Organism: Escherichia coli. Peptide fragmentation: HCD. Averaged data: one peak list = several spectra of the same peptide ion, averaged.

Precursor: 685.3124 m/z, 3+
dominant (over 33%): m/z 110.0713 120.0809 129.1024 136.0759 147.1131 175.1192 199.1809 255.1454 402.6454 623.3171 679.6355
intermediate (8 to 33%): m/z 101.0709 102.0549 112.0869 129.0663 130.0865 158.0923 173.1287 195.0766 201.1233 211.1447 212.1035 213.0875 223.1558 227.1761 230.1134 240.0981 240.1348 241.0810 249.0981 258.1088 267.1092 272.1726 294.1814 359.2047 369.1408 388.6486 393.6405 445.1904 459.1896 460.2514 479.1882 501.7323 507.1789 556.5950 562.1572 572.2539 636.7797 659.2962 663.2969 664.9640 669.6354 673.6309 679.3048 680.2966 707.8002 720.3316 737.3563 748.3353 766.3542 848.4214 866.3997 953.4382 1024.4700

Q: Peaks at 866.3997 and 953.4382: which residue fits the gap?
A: With a residue mass of 87.0320, serine (S) matches the gap of 87.0385.

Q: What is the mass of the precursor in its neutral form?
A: That works out to 2052.915 Da: (m/z − 1.00728) × 3.

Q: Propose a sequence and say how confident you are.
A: QEEHIELIASENYTSPR + a potassium ion in place of a proton (+37.956 Da) (site open) [0.99]

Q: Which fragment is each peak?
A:
a1	101.07
imm. E	102.05
imm. H	110.07
imm. R-NH3	112.09
imm. Y	136.08
y1-NH3	158.09
y1	175.12
int LI-CO	199.18
int LI	227.18
a2	230.11
b2-H2O	240.10
b2-NH3	241.08
y2-NH3	255.15
b2	258.11
y2	272.17
y3	359.20
b6-H2O^2+	393.64
b6^2+	402.65
b7^2+	459.19
y4	460.25
b4	562.16
y5	623.32
b11^2+	659.30
prec-H2O^3+	679.30
prec-NH3^3+	679.64
b12-NH3^2+	707.80
y6-NH3	720.33
y6	737.36
y7	866.40
y8	953.44
y9	1024.47

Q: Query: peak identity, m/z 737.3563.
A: You are looking at y6 at m/z 737.3563, which corresponds to the last 6 residues (NYTSPR), charge 1+.

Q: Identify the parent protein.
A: Serine hydroxymethyltransferase (glyA, P0A825), residues 26 to 42.

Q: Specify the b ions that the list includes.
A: b2, b4, b6, b7 and b11.

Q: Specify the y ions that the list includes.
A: y1, y2, y3, y4, y5, y6, y7, y8 and y9.